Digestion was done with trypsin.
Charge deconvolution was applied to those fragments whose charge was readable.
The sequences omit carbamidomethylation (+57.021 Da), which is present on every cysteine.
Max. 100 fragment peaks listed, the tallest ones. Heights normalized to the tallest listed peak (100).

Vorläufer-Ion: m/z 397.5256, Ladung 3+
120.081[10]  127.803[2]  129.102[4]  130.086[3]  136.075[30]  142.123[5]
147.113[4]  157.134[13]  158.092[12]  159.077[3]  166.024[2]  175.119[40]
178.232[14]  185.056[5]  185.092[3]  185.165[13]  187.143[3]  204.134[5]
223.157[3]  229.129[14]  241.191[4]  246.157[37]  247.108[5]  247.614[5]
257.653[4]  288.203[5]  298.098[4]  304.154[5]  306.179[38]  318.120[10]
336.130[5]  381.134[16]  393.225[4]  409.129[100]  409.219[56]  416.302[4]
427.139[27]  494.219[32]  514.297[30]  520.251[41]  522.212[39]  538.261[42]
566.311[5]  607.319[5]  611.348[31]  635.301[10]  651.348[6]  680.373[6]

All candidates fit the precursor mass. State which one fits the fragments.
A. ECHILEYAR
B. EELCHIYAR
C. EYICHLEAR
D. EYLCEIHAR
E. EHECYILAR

Option A.

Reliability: 99%
Annotation: [(175.119, "y1+ +R"), (246.157, "y2+ +A"), (409.219, "y3+ +Y"), (538.261, "y4+ +E"), (651.348, "y5+ +L"), (427.139, "b3+ +ECH"), (158.092, "y1-NH3+"), (229.129, "y2-NH3+"), (520.251, "y4-H2O+"), (409.129, "b3-H2O+"), (522.212, "b4-H2O+"), (635.301, "b5-H2O+"), (298.098, "CH internal"), (136.075, "imm. Y")]